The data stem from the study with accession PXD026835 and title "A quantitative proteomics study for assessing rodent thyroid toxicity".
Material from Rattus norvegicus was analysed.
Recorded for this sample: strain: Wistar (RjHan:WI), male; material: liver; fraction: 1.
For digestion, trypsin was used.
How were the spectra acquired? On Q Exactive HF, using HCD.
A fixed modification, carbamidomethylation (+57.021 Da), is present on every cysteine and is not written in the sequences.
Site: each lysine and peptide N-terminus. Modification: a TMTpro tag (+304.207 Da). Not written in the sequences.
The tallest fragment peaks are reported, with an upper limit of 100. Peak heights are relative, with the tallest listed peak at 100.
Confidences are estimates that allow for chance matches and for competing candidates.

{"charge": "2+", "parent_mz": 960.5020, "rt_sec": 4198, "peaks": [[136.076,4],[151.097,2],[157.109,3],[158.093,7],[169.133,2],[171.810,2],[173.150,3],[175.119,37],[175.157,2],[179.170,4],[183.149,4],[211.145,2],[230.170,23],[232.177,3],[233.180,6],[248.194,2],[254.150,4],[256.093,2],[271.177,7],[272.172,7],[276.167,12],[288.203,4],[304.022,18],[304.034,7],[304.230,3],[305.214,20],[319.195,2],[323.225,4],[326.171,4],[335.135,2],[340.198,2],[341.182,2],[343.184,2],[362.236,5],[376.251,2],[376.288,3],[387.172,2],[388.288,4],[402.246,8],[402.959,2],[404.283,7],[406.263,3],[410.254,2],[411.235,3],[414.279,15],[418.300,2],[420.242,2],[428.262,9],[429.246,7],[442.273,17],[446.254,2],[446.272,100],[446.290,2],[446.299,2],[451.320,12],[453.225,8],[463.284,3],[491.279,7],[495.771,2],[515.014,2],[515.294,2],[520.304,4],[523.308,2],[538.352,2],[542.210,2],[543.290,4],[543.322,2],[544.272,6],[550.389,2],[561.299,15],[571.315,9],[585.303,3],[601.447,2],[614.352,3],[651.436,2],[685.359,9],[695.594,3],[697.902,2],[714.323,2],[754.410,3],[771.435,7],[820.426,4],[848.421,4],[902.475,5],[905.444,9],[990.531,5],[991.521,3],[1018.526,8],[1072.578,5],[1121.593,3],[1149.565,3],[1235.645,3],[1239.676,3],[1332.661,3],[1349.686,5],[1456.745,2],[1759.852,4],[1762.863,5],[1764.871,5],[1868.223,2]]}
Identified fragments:
175.119	y(1)
288.203	y(2)
446.272	y(4)
561.299	y(5)
771.435	y(7)
902.475	y(8)
1072.578	y(10)
1235.645	y(11)
1349.686	y(12)
442.273	b(1)
571.315	b(2)
685.359	b(3)
848.421	b(4)
905.444	b(5)
1018.526	b(6)
1149.565	b(7)
157.109	y(1)-H2O
158.093	y(1)-NH3
271.177	y(2)-NH3
428.262	y(4)-H2O
429.246	y(4)-NH3
543.290	y(5)-H2O
544.272	y(5)-NH3
754.410	y(7)-NH3
1332.661	y(12)-NH3
414.279	a(1)
543.322	a(2)
820.426	a(4)
990.531	a(6)
183.149	int PL-CO
211.145	int PL
326.171	int PLN(deam)
335.135	int NYG
136.076	imm(Y)
305.214	tag ion
Matches:
#1 HENYGLMPLN(deam)GTLR - 99%
Formula: C78[13C]7H135N21[15N]2O25S; Monoisotopic mass: 1918.9896 Da; Intensity explained: 58%; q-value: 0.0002; Protein: Flavin-containing monooxygenase 3 (Fmo3, Q9EQ76); Residues: 266-279